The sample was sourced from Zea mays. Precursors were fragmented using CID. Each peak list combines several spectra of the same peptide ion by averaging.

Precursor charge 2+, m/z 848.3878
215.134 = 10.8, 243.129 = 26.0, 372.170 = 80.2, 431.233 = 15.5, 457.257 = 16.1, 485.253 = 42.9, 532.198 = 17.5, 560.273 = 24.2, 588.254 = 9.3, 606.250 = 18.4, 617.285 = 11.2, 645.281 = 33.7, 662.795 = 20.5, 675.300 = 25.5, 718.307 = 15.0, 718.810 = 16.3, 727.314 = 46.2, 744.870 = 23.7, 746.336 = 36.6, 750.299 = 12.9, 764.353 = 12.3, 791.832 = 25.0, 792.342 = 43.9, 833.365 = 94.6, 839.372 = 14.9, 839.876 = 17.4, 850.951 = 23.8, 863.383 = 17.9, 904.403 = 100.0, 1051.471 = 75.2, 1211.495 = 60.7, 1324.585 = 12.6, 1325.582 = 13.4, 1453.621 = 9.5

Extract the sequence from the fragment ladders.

The neutral mass of the precursor (m/z 848.3878, 2+) is 1694.761 Da.

y ladder, read from the C-terminal end, beginning with water plus a proton (19.018):
y 431.233: +412.215 = a gap, left open
y 560.273: +129.040 = E
y 675.300: +115.027 = D
y 746.336: +71.036 = A
y 833.365: +87.029 = S
y 904.403: +71.038 = A
y 1051.471: +147.068 = F
y 1211.495: +160.024 = maybe C + G; order not shown
y 1324.585: +113.090 = L/I
y 1453.621: +129.036 = E
How far from the last y ion to MH+? 242.15 = maybe K + N; order not shown

b series from the N-terminal end, starting value H+ (1.007):
b2 243.129: +242.122 = maybe E + L/I, or K + N; order not shown
b3 372.170: +129.041 = E
b4 485.253: +113.083 = L/I
b 645.281: +160.028 = maybe C + G; order not shown
b 792.342: +147.061 = F
b 863.383: +71.041 = A

So far the sequence reads (242.122 Da)EL(160.028 Da)FASADE(412.215 Da), with masses in place of the unread parts. Mass does not tell L from I, so L stands for either.

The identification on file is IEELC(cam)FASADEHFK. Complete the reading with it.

242.122: IE, 242.127 by calculation
160.028: C(cam), 160.031 by calculation
412.215: HFK, 412.222 by calculation
The whole peptide comes to 1694.761 Da, against 1694.761 measured.

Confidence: 0.99
Explained peaks: 215.134 = a2+, 243.129 = b2+, 372.170 = b3+, 431.233 = y3+, 457.257 = a4+, 485.253 = b4+, 532.198 = internal-EELC(cam), 560.273 = y4+, 606.250 = y10++, 617.285 = a5+, 645.281 = b5+, 662.795 = y11++, 675.300 = y5+, 718.307 = y12-H2O++, 718.810 = y12-H2O++ isotope, 727.314 = y12++, 746.336 = y6+, 764.353 = a6+, 791.832 = y13++, 792.342 = b6+, 833.365 = y7+, 839.372 = p-H2O++, 839.876 = p-H2O++ isotope, 863.383 = b7+, 904.403 = y8+, 1051.471 = y9+, 1211.495 = y10+, 1324.585 = y11+, 1325.582 = y11+ isotope, 1453.621 = y12+